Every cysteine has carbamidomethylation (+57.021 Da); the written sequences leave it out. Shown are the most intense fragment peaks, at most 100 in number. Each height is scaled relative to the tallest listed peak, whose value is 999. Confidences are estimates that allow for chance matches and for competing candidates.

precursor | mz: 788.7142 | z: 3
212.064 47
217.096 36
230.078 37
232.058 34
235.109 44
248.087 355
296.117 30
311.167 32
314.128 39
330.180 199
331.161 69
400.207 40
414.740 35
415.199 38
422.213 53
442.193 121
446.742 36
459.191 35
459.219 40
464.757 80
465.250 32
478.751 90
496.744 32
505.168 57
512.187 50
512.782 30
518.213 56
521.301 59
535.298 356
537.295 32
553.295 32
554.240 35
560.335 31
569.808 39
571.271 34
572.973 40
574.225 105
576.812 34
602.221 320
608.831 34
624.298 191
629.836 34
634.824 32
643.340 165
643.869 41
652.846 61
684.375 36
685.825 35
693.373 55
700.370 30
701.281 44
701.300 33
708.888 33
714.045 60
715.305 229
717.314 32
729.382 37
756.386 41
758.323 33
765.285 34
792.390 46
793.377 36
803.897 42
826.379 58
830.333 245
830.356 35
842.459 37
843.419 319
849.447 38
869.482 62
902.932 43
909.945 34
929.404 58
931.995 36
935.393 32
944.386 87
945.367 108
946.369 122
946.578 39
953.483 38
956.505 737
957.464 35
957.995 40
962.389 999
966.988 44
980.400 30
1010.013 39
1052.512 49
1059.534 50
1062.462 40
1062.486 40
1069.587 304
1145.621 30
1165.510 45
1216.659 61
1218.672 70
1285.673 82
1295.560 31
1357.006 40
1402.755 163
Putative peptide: SLGLKDDNIIFSVPTDQCIDN, 90%
Mods: only the fixed ones | Calculated monoisotopic mass: 2363.1315 Da | Precursor mass error: -4.5 ppm | Matched intensity: 59% | Bonds covered: 7 of 20 | From protein: Neutrophil gelatinase-associated lipocalin (Lcn2, P11672) | Protein positions: 180-200 | Species: Mus musculus | Measured neutral mass: 2363.121 Da | Stretches of unproven order: S1-D7, S12-V13, P14-I19, D20-N21
Explained peaks: 248.087 [y2 +DN]; 962.389 [y8]; 1295.560 [y11 +FSV]; 729.382 [b7]; 843.419 [b8 +N]; 422.213 [b8++]; 956.505 [b9 +I]; 478.751 [b9++]; 1069.587 [b10 +I]; 535.298 [b10++]; 1216.659 [b11 +F]; 608.831 [b11++]; 1402.755 [b13 +SV]; 230.078 [y2-H2O]; 944.386 [y8-H2O]; 945.367 [y8-NH3]; 1285.673 [b12-H2O]; 643.340 [b12-H2O++]; 693.373 [b13-NH3++]; 849.447 [b16-H2O++]; 217.096 [internal-FS-H2O]; 235.109 [internal-FS]; 442.193 [internal-PTDQ]; 505.168 [internal-TDQC]; 602.221 [internal-PTDQC]; 715.305 [internal-PTDQCI]; 946.369 [y8-NH3 isotope]

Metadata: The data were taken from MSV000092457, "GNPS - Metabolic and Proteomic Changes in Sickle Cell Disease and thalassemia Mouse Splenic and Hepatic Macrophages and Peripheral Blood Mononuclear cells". Source organism: Mus musculus. The sample: material: spleen macrophages; health: beta-thalassemia; genotype: Hbbth3/+ (heterozygous beta1/beta2 globin deletion). Protease used: trypsin. Mass spectrometer: timsTOF Pro 2.